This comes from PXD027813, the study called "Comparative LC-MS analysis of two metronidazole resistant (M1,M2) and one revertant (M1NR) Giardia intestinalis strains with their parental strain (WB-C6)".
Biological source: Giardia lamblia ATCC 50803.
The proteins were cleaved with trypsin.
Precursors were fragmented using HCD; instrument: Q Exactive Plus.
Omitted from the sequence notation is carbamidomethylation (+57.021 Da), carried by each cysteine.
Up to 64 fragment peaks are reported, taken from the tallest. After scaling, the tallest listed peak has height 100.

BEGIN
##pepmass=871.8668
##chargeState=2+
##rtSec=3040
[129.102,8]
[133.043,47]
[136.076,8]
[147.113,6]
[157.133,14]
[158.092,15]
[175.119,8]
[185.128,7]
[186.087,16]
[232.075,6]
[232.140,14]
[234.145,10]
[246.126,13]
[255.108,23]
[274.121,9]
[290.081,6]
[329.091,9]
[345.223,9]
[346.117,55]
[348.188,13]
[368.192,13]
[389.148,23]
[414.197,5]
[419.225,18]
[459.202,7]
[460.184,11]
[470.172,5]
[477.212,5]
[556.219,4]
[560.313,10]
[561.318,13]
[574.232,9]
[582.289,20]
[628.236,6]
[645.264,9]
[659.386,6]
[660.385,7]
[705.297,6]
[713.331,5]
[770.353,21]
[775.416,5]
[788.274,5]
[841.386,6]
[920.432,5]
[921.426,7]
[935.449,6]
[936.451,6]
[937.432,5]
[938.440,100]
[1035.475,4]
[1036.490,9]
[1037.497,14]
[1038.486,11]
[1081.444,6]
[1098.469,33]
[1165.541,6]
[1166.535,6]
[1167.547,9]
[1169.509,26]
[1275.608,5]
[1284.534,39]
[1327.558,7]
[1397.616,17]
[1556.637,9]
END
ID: NACLDACPAGMYANSK
Certainty: 99%
Mods: only the fixed ones
Formula: C70H111N21O25S3
Share of listed intensity explained: 69%
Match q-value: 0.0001
Protein: VSP (GL50803_0041472, A8BBQ0)
Protein positions: 300-315
Species: Giardia intestinalis
Precursor neutral mass: 1741.719 Da
Peak identities: [(147.113, "y1 +K"), (234.145, "y2 +S"), (348.188, "y3 +N"), (419.225, "y4 +A"), (582.289, "y5 +Y"), (713.331, "y6 +M"), (770.353, "y7 +G"), (841.386, "y8 +A"), (938.440, "y9 +P"), (1098.469, "y10 +C"), (1169.509, "y11 +A"), (1284.534, "y12 +D"), (1397.616, "y13 +L"), (186.087, "b2 +NA"), (346.117, "b3 +C"), (459.202, "b4 +L"), (574.232, "b5 +D"), (645.264, "b6 +A"), (129.102, "y1-H2O"), (920.432, "y9-H2O"), (1081.444, "y10-NH3"), (329.091, "b3-NH3"), (556.219, "b5-H2O"), (628.236, "b6-NH3"), (788.274, "b7-NH3"), (158.092, "a2"), (232.075, "AC internal"), (246.126, "CL-CO internal"), (274.121, "CL internal"), (389.148, "CLD internal"), (460.184, "ACLD internal"), (133.043, "imm. C(cam)"), (136.076, "imm. Y")]